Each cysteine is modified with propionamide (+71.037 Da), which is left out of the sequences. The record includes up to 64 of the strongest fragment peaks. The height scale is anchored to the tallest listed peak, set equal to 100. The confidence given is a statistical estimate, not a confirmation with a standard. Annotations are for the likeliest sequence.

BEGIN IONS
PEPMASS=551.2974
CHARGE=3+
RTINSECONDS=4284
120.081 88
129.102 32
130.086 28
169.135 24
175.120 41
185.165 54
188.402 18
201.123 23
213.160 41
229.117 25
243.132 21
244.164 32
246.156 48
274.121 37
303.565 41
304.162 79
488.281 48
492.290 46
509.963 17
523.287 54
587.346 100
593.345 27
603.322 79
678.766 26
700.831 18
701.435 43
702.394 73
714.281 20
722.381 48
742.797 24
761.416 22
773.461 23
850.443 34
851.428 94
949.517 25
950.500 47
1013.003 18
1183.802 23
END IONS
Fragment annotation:
175.120	y1+ +R
492.290	y4+ +GLF
593.345	y5+ +T
722.381	y6+ +E
851.428	y7+ +E
950.500	y8+ +V
603.322	b5+
702.394	b6+ +V
120.081	immonium F
Interpretation: RGELFVVEETGLFR
Conf.: firm
Formula: C75H118N20O22; Calculated mass: 1650.8730 Da; Precursor error: -1.6 ppm; Explained intensity: 35%; Protein: Rho guanine nucleotide exchange factor 16 (ARHGEF16, A0AAF6DLE6); Protein positions: 503-516; Protein's organism: Bos taurus; Observed mass: 1650.870 Da

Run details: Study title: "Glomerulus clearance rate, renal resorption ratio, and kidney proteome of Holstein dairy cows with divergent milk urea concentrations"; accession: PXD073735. Taxon: Bos taurus. The sample: strain: German Holstein; material: kidney cortex and medulla; medium: total mixed ration, 15% crude protein. Digest: trypsin. The instrument used was Q Exactive HF.